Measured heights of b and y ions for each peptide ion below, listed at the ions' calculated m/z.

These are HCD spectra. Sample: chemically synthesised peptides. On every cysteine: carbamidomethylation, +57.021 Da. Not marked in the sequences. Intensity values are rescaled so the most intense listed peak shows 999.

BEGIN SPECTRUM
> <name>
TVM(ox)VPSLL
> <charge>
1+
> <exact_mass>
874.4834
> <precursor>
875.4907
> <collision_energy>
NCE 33
peak	Ion m/z	height	assignment
1	201.123	120	b2
2	245.186	100	y2
3	332.218	40	y3
4	348.159	999	b3
5	429.271	759	y4
6	447.227	120	b4
7	528.339	90	y5
8	544.280	30	b5
9	675.375	10	y6
10	744.396	20	b7
END SPECTRUM

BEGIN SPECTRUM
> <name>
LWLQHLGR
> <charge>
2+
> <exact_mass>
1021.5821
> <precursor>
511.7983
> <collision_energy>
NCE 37
peak	Ion m/z	height	assignment
1	175.119	480	y1
2	232.140	290	y2
3	241.645	70	y4++
4	300.171	440	b2
5	345.224	70	y3
6	362.217	60	y6++
7	482.283	490	y4
8	610.342	529	y5
9	723.426	999	y6
10	909.505	210	y7
END SPECTRUM

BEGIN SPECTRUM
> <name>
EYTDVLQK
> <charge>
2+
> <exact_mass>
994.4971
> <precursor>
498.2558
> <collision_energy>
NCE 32
peak	Ion m/z	height	assignment
1	147.113	370	y1
2	275.171	460	y2
3	293.113	70	b2
4	352.203	70	y6++
5	388.255	709	y3
6	487.324	529	y4
7	602.351	719	y5
8	703.398	999	y6
9	866.462	60	y7
END SPECTRUM

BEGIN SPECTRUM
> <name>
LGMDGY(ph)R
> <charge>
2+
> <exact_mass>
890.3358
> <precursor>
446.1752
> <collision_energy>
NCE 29
peak	Ion m/z	height	assignment
1	171.113	130	b2
2	175.119	40	y1
3	361.122	60	y5++
4	418.149	10	y2
5	475.170	370	y3
6	590.197	519	y4
7	721.237	300	y5
8	778.259	999	y6
END SPECTRUM

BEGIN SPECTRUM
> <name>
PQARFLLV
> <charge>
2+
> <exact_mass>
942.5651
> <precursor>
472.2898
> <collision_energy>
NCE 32
peak	Ion m/z	height	assignment
1	118.086	240	y1
2	226.119	210	b2
3	227.132	50	b4++
4	231.170	210	y2
5	300.666	210	b5++
6	357.208	639	b6++
7	413.750	220	b7++
8	453.257	90	b4
9	600.325	230	b5
10	647.424	90	y5
11	713.409	999	b6
12	718.461	769	y6
13	826.493	360	b7
14	846.520	949	y7
END SPECTRUM

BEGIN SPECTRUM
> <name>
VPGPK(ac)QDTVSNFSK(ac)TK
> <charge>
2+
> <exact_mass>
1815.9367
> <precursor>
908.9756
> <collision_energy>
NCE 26
peak	Ion m/z	height	assignment
1	147.113	20	y1
2	197.128	40	b2
3	248.160	70	y2
4	418.266	30	y3
5	505.298	50	y4
6	521.308	30	b5
7	649.367	20	b6
8	652.366	30	y5
9	656.830	20	b12++
10	733.878	20	y12++
11	764.394	40	b7
12	766.409	30	y6
13	782.404	200	y13++
14	810.915	250	y14++
15	835.923	20	b15++
16	853.441	100	y7
17	859.441	999	y15++
18	865.441	30	b8
19	952.510	30	y8
20	964.510	50	b9
21	1051.542	10	b10
22	1053.557	60	y9
23	1168.584	70	y10
24	1296.643	60	y11
25	1312.653	30	b12
26	1399.685	20	b13
27	1466.749	10	y12
28	1569.791	20	b14
29	1620.823	70	y14
END SPECTRUM